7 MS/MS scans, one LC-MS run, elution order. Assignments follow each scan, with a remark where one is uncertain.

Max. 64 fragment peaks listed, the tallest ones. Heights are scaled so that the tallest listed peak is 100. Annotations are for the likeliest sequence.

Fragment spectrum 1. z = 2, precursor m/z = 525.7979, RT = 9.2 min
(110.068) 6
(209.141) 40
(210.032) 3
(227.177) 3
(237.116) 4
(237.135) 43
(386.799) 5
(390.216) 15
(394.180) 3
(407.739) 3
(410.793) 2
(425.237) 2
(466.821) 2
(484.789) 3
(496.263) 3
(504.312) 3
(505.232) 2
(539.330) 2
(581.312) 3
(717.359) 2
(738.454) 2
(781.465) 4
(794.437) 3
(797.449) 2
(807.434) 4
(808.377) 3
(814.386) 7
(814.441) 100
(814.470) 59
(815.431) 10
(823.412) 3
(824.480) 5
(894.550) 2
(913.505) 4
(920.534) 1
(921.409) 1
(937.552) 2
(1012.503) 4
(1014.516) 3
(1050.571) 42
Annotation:
imm. H: 110.068
a2: 209.141
b2: 237.135
y4: 390.216
internal-PVLD: 425.237
y5: 505.232
y8: 814.441
y9: 913.505
p: 1050.571
Putative peptide: HVPVLDTGGR, 30%

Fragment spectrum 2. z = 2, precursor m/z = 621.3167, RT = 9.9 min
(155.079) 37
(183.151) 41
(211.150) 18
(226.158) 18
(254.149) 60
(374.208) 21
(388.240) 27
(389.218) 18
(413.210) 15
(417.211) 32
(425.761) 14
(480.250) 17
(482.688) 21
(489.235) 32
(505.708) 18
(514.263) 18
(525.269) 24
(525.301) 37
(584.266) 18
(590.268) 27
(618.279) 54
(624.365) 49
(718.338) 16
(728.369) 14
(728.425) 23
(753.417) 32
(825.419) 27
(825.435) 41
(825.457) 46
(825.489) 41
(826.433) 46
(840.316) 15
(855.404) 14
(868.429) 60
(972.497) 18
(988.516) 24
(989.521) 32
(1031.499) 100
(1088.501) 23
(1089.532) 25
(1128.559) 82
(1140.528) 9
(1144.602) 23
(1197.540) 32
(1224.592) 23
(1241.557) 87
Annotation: none
Putative peptide: not identified

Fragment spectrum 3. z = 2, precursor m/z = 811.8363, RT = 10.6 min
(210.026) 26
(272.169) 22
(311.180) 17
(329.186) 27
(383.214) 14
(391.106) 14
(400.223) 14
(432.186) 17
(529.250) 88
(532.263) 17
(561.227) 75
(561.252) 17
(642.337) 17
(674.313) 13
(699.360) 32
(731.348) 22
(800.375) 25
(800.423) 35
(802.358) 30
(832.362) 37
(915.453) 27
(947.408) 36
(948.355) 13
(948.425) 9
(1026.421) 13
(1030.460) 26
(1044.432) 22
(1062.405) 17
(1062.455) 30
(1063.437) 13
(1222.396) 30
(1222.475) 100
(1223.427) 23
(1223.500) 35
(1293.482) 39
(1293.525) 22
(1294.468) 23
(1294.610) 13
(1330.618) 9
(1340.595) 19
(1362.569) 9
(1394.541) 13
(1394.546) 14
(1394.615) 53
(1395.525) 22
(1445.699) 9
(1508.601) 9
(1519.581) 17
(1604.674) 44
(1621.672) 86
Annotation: none
Putative peptide: not identified

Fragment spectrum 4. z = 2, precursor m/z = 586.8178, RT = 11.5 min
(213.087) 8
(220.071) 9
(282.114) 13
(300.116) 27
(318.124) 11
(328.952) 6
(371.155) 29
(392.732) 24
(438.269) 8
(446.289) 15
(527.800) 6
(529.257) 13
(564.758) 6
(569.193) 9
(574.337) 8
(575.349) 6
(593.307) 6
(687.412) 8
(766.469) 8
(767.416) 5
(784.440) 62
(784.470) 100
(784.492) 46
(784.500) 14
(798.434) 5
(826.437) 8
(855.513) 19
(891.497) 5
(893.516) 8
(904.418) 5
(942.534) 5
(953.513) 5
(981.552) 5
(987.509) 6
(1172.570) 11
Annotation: none
Putative peptide: no peptide assigned

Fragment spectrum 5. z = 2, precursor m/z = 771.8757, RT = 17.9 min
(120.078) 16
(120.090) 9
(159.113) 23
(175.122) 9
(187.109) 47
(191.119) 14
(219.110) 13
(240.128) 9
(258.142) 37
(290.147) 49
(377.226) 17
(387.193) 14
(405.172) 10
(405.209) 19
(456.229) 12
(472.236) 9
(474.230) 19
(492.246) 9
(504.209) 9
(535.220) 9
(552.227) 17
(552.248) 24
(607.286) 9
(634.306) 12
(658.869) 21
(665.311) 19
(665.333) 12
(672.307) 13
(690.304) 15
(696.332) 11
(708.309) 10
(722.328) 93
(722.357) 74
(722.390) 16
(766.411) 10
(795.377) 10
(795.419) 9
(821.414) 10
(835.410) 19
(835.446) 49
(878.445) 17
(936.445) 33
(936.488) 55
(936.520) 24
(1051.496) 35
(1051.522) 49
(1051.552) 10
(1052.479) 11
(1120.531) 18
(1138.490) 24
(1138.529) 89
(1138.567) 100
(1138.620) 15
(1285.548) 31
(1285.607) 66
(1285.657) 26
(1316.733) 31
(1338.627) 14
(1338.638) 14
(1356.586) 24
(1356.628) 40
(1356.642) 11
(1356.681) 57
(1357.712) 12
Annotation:
imm. F: 120.078
a2: 159.113
y1: 175.122
b2: 187.109
b3: 258.142
y2: 290.147
y3: 405.172
y4-NH3: 535.220
y4: 552.248
y11-H2O²⁺: 634.306
b11: 1138.567
y11: 1285.607
y12-H2O: 1338.638
y12: 1356.642
Putative peptide: SVALSDTLGFFDDR, 40%; alternatively SVAISDTLGFFDDR, 10%

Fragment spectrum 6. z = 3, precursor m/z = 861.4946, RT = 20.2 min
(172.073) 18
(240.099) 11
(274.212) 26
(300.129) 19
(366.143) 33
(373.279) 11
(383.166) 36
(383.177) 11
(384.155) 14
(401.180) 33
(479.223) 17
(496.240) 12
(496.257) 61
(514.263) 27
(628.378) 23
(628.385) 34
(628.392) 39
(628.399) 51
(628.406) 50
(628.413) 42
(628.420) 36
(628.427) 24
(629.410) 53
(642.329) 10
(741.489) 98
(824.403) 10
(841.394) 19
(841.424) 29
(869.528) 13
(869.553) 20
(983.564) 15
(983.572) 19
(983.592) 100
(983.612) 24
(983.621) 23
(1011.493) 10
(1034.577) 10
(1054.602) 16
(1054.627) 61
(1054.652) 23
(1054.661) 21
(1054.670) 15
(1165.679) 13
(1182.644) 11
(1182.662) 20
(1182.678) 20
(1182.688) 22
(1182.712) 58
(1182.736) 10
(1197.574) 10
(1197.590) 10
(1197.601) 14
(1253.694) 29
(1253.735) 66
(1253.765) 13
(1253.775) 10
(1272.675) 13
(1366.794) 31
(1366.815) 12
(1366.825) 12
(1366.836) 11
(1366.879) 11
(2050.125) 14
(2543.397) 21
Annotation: none
Putative peptide: no confident match

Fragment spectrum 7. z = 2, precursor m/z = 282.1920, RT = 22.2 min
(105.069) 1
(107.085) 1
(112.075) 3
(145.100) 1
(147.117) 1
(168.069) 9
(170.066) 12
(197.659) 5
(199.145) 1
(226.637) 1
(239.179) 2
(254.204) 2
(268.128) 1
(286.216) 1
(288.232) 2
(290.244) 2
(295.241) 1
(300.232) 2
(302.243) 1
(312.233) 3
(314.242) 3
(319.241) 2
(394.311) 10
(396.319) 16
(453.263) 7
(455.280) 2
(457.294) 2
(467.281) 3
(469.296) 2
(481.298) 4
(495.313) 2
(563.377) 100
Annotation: none
Putative peptide: unknown

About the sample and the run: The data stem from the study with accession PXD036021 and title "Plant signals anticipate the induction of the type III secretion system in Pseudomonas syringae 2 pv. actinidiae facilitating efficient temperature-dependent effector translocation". Organism: Pseudomonas syringae. Secretome of Pseudomonas syringae pv. actinidiae biovar 3 was compared after 24 h in hrp-inducing minimal medium with or without kiwifruit or tomato leaf extract. The study asks how plant signals and temperature affect type III secretion and protein secretion. Protease used: trypsin. The spectra were recorded on TripleTOF 5600.